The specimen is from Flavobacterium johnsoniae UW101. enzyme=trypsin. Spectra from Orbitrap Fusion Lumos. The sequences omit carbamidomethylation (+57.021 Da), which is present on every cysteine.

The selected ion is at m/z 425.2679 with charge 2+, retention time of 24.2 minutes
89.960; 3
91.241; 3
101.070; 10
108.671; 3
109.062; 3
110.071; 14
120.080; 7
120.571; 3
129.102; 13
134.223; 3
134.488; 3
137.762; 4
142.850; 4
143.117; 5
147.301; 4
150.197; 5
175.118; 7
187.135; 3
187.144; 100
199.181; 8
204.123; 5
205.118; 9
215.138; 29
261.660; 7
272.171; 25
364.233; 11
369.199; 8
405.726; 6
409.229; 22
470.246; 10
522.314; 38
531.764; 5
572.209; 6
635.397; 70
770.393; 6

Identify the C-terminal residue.
R, that is, arginine.

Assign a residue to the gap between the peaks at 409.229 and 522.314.
gap=113.085; residue=leucine or isoleucine (L/I); residue mass=113.084

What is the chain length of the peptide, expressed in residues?
A total of 7 residues.

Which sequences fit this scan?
{"TIILHPR": "99%"}

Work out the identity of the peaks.
187.14 is a2 | 635.40 is y5 | 522.31 is y4 | 215.14 is b2 | 272.17 is y2 | 409.23 is y3 | 110.07 is imm. H | 364.23 is ILH internal | 261.66 is y4++ | 175.12 is y1